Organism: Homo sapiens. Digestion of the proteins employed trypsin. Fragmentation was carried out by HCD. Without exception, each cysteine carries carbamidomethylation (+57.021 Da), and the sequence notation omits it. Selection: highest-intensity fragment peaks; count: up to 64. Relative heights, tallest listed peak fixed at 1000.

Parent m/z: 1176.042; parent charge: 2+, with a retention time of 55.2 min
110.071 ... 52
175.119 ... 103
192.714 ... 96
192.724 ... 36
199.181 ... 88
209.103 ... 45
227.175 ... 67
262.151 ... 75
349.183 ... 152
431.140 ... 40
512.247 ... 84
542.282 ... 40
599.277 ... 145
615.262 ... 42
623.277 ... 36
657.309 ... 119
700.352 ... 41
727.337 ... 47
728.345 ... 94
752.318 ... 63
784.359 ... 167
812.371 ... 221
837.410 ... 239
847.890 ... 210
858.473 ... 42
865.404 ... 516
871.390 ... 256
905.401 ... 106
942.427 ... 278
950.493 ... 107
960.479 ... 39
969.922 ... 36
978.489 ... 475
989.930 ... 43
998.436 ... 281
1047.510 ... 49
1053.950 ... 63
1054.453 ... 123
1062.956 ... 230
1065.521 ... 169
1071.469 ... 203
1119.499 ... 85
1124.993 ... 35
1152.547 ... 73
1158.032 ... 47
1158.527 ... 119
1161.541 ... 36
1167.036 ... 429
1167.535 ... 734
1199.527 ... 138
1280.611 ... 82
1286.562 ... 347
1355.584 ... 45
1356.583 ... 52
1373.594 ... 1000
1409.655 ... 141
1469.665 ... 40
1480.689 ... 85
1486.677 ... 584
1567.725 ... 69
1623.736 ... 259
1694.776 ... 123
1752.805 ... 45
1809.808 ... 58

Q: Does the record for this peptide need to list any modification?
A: Yes, the peptide bears deamidation on Q13.

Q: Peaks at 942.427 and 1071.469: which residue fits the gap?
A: Observed 129.042, residue mass 129.043, matched to glutamine (Q) with deamidation.

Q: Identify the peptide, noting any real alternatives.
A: LLEGEDAHLSSQQ[Deamidated]ASGQSYSSR
Confidence: almost certain, 99%
Close rivals: none close

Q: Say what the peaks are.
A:
mz,ion
110.071,immonium H
175.119,y1
199.181,a2
209.103,AH internal
227.175,b2
262.151,y2
349.183,y3
431.140,EGED internal
512.247,y4
542.282,b5
599.277,y5
657.309,b6
700.352,a7
727.337,y6
728.345,b7
784.359,y7
812.371,y15 2+
837.410,a8
847.890,y16 2+
865.404,b8
871.390,y8
905.401,y17 2+
942.427,y9
950.493,a9
960.479,b9-H2O
969.922,y18 2+
978.489,b9
989.930,y19-NH3 2+
998.436,y19 2+
1047.510,b10-H2O
1053.950,y20-H2O 2+
1054.453,y10-NH3
1062.956,y20 2+
1065.521,b10
1071.469,y10
1119.499,y21 2+
1152.547,b11
1167.036,precursor-H2O 2+
1167.535,precursor-NH3 2+
1199.527,y11
1280.611,b12
1286.562,y12
1355.584,y13-H2O
1356.583,y13-H2O iso1
1373.594,y13
1409.655,b13
1480.689,b14
1486.677,y14
1567.725,b15
1623.736,y15
1694.776,y16
1752.805,b17
1809.808,y17

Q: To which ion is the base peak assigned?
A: What appears at m/z 1373.594 is y13, namely the last 13 residues (SSQQASGQSYSSR), charge 1+.

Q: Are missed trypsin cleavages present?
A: Zero missed sites.

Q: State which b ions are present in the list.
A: b2, b5, b6, b7, b8, b9, b10, b11, b12, b13, b14, b15 and b17.

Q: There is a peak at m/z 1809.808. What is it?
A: Ion: y17. m/z: 1809.808. Corresponds to the last 17 residues (DAHLSSQQASGQSYSSR), charge 1+.